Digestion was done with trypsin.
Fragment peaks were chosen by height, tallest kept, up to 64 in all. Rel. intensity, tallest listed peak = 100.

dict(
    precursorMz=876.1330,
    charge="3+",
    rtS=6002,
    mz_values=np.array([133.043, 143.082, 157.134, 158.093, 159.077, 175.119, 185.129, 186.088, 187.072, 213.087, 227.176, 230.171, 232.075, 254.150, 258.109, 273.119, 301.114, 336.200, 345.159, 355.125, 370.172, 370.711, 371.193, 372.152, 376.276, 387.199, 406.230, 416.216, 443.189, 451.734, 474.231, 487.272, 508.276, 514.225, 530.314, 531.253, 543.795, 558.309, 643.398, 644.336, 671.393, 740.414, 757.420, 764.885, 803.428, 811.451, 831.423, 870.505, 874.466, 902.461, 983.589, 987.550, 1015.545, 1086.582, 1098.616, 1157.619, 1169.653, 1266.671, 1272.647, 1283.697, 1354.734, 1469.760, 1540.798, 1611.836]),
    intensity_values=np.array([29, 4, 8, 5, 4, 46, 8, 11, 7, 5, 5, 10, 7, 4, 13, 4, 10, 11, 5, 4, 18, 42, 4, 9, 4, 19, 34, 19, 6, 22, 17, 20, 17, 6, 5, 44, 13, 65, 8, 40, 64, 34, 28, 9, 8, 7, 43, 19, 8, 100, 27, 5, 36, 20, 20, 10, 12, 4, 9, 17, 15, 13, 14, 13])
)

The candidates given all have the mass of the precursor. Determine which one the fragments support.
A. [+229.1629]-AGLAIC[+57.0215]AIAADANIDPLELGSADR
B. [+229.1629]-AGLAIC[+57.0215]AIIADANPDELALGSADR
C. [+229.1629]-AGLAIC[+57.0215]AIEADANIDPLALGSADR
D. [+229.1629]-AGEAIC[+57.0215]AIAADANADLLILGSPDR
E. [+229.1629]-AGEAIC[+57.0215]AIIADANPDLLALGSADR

Answer: D

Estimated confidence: 0.99
Fragment ions: 133.043: imm(C(cam)), 143.082: internal AA, 157.134: internal AI-28, 158.093: y1-17, 159.077: internal GE-28, 175.119: y1, 185.129: internal AI, 186.088: internal AN, 187.072: internal GE, 213.087: internal PD, 227.176: internal LL, 230.171: cleaved tag, 232.075: internal C[+57.0215]A, 258.109: internal GEA, 273.119: y2-17, 301.114: internal DAN, 345.159: internal AIC[+57.0215], 370.172: y3-17, 371.193: internal GEAI, 372.152: internal ADAN, 387.199: y3, 474.231: y4, 487.272: b3, 514.225: y5-17, 530.314: a4, 531.253: y5, 558.309: b4, 643.398: a5, 644.336: y6, 671.393: b5, 757.420: y7, 803.428: a6, 831.423: b6, 870.505: y8, 874.466: a7, 902.461: b7, 983.589: y9, 987.550: a8, 1015.545: b8, 1086.582: b9, 1098.616: y10, 1157.619: b10, 1169.653: y11, 1266.671: y12-17, 1272.647: b11, 1283.697: y12, 1354.734: y13, 1469.760: y14, 1540.798: y15, 1611.836: y16